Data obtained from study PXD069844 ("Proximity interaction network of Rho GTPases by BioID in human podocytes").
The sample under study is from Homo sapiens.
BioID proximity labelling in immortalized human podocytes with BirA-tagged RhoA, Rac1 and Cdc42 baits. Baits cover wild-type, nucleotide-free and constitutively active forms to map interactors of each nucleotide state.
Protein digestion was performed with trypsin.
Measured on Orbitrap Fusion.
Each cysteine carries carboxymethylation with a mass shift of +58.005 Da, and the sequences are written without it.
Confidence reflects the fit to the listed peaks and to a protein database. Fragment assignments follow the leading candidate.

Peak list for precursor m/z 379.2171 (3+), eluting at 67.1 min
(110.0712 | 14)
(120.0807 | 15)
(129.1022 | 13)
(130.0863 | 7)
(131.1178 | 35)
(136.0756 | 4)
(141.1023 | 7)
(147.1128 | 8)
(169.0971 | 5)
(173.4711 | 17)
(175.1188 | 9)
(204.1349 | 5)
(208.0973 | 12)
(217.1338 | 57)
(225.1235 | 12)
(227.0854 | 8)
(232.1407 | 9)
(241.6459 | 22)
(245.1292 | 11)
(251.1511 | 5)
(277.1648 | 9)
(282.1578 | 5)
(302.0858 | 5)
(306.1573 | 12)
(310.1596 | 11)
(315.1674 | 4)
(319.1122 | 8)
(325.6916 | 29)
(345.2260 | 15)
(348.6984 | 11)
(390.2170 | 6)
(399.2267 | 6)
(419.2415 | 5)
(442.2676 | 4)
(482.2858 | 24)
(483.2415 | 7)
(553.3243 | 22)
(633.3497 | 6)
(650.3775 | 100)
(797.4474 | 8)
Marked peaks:
175.1188  y1 +R
232.1407  y2 +G
345.2260  y3 +I
482.2858  y4 +H
241.6459  y4 2+
553.3243  y5 +A
277.1648  y5 2+
650.3775  y6 +P
325.6916  y6 2+
797.4474  y7 +F
399.2267  y7 2+
633.3497  y6-NH3
225.1235  b2-NH3
141.1023  int PA-CO
169.0971  int PA
217.1338  int PF-CO
245.1292  int PF
251.1511  int HI
306.1573  int PAH
419.2415  int PAHI
110.0712  imm. H
120.0807  imm. F
Peptide candidates: {"LQPFPAHIGR": 0.99}
Precursor error: -0.3 ppm
Matched intensity: 70%
Bond coverage: 7 of 9
Protein's organism: Homo sapiens
Observed mass: 1134.629 Da